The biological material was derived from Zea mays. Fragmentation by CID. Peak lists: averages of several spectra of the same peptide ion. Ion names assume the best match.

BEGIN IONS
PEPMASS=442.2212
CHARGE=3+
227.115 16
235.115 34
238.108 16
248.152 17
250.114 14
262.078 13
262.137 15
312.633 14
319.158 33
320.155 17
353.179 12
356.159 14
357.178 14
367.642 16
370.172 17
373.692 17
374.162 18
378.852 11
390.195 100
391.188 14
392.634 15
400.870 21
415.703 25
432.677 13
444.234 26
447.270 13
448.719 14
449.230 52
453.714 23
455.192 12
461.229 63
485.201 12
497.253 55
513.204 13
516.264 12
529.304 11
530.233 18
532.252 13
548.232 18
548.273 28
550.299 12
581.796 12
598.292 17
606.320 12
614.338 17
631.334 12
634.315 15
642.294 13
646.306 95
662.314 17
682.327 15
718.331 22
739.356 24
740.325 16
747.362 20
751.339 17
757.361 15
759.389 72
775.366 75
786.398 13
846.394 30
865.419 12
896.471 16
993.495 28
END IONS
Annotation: 235.12 (int PH) | 262.14 (y2) | 319.16 (y3) | 390.20 (y4) | 448.72 (y10++) | 461.23 (y5) | 497.25 (y11++) | 548.23 (b5-H2O) | 598.29 (y13++) | 646.31 (y8) | 718.33 (b7-H2O) | 759.39 (y9) | 775.37 (b8-H2O) | 846.39 (b9-H2O) | 993.50 (y11)
Putative peptide: ETTPHLGGAAAGDK
Reliability: 0.99
Explained intensity: 45%; Bonds covered: 9 of 13